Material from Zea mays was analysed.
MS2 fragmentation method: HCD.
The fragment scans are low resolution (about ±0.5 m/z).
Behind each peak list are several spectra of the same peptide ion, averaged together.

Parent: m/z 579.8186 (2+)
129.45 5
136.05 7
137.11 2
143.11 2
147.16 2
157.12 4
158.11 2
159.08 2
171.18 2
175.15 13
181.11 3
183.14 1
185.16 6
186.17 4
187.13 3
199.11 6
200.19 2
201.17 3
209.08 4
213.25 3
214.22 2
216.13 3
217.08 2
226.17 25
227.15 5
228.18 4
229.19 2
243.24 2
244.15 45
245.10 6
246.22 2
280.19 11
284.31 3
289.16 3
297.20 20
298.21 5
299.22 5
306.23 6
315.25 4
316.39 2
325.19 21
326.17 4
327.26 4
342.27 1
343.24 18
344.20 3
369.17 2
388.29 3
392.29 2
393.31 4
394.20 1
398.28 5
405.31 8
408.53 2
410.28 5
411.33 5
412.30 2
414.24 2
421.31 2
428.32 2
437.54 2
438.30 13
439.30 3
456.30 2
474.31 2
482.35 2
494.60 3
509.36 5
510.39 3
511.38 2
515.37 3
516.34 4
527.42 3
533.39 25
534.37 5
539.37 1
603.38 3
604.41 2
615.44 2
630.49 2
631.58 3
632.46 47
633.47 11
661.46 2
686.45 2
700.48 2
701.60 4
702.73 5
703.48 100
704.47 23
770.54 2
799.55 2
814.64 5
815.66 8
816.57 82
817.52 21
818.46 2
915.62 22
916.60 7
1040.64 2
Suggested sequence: ENVLAVQVMR
Assignment confidence: 99%
Other contenders: none
Modified residues: none; Matched intensity: 69%; Order not fixed by the main ion series: E1-N2
Annotation:
mz,ion
175.15,y1
216.13,a2
226.17,b2-H2O
244.15,b2
289.16,y2-NH3
306.23,y2
315.25,a3
325.19,b3-H2O
343.24,b3
388.29,y3-NH3
405.31,y3
438.30,b4-H2O
456.30,b4
509.36,b5-H2O
516.34,y4-NH3
527.42,b5
533.39,y4
534.37,y4 M+1
632.46,y5
633.47,y5 M+1
686.45,y6-NH3
703.48,y6
704.47,y6 M+1
799.55,y7-NH3
816.57,y7
817.52,y7 M+1
915.62,y8
916.60,y8 M+1